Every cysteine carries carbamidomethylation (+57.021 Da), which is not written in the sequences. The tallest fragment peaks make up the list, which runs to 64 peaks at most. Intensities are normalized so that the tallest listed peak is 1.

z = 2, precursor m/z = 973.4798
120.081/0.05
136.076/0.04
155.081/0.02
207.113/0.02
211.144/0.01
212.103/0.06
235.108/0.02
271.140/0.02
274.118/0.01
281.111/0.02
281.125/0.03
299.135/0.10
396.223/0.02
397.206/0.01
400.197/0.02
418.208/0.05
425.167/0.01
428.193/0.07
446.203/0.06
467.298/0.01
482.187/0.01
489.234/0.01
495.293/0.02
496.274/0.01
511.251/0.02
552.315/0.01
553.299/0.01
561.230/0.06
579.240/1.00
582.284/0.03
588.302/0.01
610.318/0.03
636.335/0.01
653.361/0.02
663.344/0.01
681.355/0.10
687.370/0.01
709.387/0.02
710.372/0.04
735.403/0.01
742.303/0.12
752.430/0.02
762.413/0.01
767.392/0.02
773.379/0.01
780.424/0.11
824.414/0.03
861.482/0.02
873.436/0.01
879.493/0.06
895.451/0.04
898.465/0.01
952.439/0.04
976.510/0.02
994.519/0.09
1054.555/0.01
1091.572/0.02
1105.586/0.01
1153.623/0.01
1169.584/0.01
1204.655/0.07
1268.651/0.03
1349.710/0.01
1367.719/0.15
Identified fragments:
mz,ion
281.111,y2 +FD
425.167,y4 +GS
482.187,y5 +G
579.240,y6 +P
742.303,y7 +Y
952.439,y9 +PL
495.293,b6
552.315,b7 +G
681.355,b8 +E
780.424,b9 +V
879.493,b10 +V
994.519,b11 +D
1091.572,b12 +P
1204.655,b13 +L
1367.719,b14 +Y
561.230,y6-H2O
663.344,b8-H2O
762.413,b9-H2O
861.482,b10-H2O
976.510,b11-H2O
1349.710,b14-H2O
467.298,a6
653.361,a8
752.430,a9
155.081,int. GP
207.113,int. SF-CO
211.144,int. PL
212.103,int. GGP
235.108,int. SF
299.135,int. PGGS
397.206,int. PLGE
446.203,int. PGGSF
489.234,int. DPLY
496.274,int. PLGEV
120.081,F immonium
136.076,Y immonium
First choice: VAGGPLGEVVDPLYPGGSFD
ID confidence: confident
Mods: none | Formula: C89H132N20O29 | Monoisotopic mass: 1944.9469 Da | Explained intensity: 80% | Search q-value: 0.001 | Precursor neutral mass: 1944.945 Da | Residues the ladder does not order: V1-L6, G17-S18, F19-D20

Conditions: The sample is from Nicotiana benthamiana. The sample: material: leaf nuclear fractions and isolated Cajal bodies; extract: fluorescence-activated sorted nuclei and particles, crosslink reversed; method: label-free, Orbitrap Exploris 480, top20 HCD; pooled peak list. Proteolytic enzyme: trypsin. Note that fragments of known charge are reported as if singly charged.